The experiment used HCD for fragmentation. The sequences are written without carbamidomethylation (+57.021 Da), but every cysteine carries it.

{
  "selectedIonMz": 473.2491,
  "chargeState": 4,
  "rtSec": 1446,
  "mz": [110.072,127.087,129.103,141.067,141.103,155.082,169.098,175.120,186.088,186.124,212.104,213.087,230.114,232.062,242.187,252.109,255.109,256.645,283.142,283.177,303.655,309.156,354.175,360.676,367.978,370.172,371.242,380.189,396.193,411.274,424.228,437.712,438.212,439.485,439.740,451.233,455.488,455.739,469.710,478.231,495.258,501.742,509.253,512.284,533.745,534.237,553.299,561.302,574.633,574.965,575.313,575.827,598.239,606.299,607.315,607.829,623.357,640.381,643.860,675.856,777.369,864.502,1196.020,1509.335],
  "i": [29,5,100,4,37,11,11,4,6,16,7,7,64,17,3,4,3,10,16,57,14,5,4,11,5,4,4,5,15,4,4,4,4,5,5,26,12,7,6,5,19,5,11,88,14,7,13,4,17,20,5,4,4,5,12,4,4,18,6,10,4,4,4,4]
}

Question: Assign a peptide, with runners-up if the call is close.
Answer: APGGASVHNAM(ox)QLKPGKPN - 99%

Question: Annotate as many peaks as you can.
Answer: {"230.114": "y2 +PN", "512.284": "y5 +PGK", "256.645": "y5++", "640.381": "y6 +K", "607.315": "y11++", "675.856": "y12++ +H", "574.633": "y17+++", "455.488": "y18++++ +P", "169.098": "b2 +AP", "283.142": "b4 +GG", "354.175": "b5 +A", "396.193": "b9++", "212.104": "y2-H2O", "213.087": "y2-NH3", "495.258": "y5-NH3", "623.357": "y6-NH3", "864.502": "y8-NH3", "141.103": "a2", "127.087": "int(PG-CO)", "155.082": "int(PG)", "186.088": "int(NA)", "186.124": "int(GK)", "242.187": "int(LK)", "252.109": "int(HN)", "283.177": "int(KPG)", "370.172": "int(PGGAS)", "411.274": "int(KPGK)", "438.212": "int(SVHN)", "110.072": "imm(H)", "455.739": "y18++++ iso1", "574.965": "y17+++ iso1"}